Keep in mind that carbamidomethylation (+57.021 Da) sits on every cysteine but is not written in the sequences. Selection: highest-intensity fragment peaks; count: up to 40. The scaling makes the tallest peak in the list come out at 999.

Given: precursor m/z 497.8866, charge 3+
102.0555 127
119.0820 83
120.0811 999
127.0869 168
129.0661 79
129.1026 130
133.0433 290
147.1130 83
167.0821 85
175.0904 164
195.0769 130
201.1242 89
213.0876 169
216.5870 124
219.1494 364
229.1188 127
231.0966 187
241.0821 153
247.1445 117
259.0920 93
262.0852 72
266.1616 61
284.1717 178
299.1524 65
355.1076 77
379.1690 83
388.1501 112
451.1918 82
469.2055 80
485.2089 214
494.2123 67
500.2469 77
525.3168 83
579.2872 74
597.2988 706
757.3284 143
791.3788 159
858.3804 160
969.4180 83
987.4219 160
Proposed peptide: EEFVETCPSEHK (high)
Modified residues: only the fixed ones | Chemical formula: C63H94N16O24S | Monoisotopic mass: 1490.6348 Da | Precursor mass error: +2.1 ppm | Matched intensity: 78% | Protein match: Microtubule-associated protein 2 (MAP2, P11137) | Protein positions: 1267-1278
Fragment assignments: 102.0555 is a1, 120.0811 is imm F, 129.1026 is y1-H2O, 133.0433 is imm C(cam), 147.1130 is y1, 201.1242 is internal VE-CO, 219.1494 is internal FV-CO, 229.1188 is internal VE, 231.0966 is a2, 241.0821 is b2-H2O, 247.1445 is internal FV, 259.0920 is b2, 262.0852 is internal TC, 266.1616 is y2-H2O, 284.1717 is y2, 299.1524 is y5++, 379.1690 is y6++, 388.1501 is b3-H2O, 451.1918 is internal PSEH, 485.2089 is y8-H2O++, 494.2123 is y8++, 500.2469 is y4, 579.2872 is y5-H2O, 597.2988 is y5, 757.3284 is y6, 858.3804 is y7, 969.4180 is y8-H2O, 987.4219 is y8

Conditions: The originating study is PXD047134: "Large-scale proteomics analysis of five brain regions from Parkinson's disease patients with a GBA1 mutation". The sample was obtained from Homo sapiens. Conditions of this sample: material: brain tissue; clinical group: idiopathic Parkinson's disease. Protein digestion was performed with trypsin. Precursors were fragmented using HCD; instrument: Q Exactive HF.